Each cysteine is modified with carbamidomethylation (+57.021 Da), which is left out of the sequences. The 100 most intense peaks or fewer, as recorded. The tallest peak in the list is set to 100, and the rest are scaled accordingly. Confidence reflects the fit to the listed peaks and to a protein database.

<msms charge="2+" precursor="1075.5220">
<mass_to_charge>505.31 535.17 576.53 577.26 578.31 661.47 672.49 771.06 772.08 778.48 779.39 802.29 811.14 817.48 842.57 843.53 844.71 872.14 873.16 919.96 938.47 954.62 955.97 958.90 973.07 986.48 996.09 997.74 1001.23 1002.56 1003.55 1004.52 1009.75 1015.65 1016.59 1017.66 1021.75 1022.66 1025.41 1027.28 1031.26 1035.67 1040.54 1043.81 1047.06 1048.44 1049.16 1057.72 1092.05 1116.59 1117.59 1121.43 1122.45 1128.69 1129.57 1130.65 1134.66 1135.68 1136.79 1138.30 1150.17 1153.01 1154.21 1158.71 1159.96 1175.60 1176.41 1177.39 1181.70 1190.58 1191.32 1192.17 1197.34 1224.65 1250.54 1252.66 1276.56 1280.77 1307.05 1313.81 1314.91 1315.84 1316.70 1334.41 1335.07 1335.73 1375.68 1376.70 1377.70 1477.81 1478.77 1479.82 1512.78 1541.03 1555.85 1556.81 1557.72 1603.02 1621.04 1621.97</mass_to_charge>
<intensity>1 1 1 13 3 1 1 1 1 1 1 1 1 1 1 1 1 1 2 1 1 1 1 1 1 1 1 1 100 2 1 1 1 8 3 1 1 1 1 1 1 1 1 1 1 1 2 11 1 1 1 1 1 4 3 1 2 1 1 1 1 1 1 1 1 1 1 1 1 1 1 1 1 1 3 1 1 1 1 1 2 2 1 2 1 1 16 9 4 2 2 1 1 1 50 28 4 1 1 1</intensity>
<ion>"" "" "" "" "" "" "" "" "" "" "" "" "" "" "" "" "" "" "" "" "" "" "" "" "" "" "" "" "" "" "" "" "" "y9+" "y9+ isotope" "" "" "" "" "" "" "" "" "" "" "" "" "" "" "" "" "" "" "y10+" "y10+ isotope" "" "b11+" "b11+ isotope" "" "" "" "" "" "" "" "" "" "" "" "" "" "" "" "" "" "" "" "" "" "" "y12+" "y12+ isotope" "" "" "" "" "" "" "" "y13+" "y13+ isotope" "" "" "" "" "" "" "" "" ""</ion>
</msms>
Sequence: ELDSAGVYSVLPQEGVCVAR isolated at M+1
Match confidence: tentative
Not ruled out: ELDSAGVYSVLPQ(+0.98)EGVCVAR - speculative
Either deamidation, or the instrument picked a heavier isotope.

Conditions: The sample was obtained from Chlamydomonas reinhardtii. Conditions of this sample: run type: fraction series; strain: UTEX 2337 (cell wall-less); material: whole cells; extract: nuclear extract (CelLytic PN kit); method: size exclusion fractionation (BioSep-SEC-s4000), Orbitrap Fusion; fraction: 34. Proteolysis was carried out with trypsin. Fragment tolerance: 0.5 m/z.